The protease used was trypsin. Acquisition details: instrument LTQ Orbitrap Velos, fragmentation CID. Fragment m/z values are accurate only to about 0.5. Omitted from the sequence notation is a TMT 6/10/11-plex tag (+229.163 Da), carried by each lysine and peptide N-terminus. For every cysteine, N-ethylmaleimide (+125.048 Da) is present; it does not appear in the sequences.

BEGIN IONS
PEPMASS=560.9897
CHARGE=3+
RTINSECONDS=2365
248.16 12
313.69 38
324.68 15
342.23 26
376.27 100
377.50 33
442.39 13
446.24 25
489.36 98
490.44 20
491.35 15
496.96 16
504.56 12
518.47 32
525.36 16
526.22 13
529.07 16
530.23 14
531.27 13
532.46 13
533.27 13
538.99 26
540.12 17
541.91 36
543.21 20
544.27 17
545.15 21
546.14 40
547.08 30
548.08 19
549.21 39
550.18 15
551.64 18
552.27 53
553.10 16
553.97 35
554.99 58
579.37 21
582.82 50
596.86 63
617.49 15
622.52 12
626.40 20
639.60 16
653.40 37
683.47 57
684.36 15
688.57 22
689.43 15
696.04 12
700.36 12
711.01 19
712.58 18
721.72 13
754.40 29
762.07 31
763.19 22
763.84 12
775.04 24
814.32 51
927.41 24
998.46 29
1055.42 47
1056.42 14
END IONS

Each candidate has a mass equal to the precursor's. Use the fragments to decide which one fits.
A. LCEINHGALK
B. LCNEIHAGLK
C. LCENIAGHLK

Result: C, LCENIAGHLK. Series b and y, matched ions: 11 for A, 11 for B and 16 for C.

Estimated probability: 99%
Peak identities: 313.69 [y3²⁺], 342.23 [y4²⁺], 376.27 [y1], 489.36 [y2], 490.44 [y2+i], 543.21 [a2], 554.99 [precursor-H2O³⁺], 596.86 [b8²⁺], 626.40 [y3], 653.40 [b9²⁺], 683.47 [y4], 684.36 [y4+i], 700.36 [b3], 754.40 [y5], 814.32 [b4], 927.41 [b5], 998.46 [b6], 1055.42 [b7], 1056.42 [b7+i]